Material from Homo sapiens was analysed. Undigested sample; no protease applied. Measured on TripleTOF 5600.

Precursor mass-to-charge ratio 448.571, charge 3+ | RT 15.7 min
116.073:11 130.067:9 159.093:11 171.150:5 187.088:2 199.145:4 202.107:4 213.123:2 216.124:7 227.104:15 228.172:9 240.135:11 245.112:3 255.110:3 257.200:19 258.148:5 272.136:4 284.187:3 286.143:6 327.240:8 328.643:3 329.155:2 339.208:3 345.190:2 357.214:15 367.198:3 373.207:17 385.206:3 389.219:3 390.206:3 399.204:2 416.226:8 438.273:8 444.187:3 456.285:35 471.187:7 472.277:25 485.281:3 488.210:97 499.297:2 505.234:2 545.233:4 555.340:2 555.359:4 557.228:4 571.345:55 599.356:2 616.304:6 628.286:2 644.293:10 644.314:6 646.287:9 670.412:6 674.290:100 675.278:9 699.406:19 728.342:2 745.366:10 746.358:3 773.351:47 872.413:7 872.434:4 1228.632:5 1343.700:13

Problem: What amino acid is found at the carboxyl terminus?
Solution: That is proline (P).

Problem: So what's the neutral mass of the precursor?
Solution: 1342.691 Da, obtained as 3 × (m/z − 1.00728).

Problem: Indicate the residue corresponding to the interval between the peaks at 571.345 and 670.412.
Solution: Spacing 99.067 -> valine (V), residue mass 99.068.

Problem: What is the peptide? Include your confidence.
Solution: RDTDWVVVKEP (99%)

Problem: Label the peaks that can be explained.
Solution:
159.09 imm(W)
171.15 int. VV-CO
199.15 int. VV
227.10 y2-H2O
228.17 int. VK
245.11 y2
255.11 b2-NH3
272.14 b2
327.24 int. VVK
328.64 b5-H2O²⁺
345.19 a3
357.21 int. VKE
373.21 y3
456.29 int. VVKE
471.19 b4-NH3
472.28 y4
488.21 b4
571.35 y5
670.41 y6
674.29 b5
745.37 a6
773.35 b6
872.43 b7
1228.63 b10
1343.70 p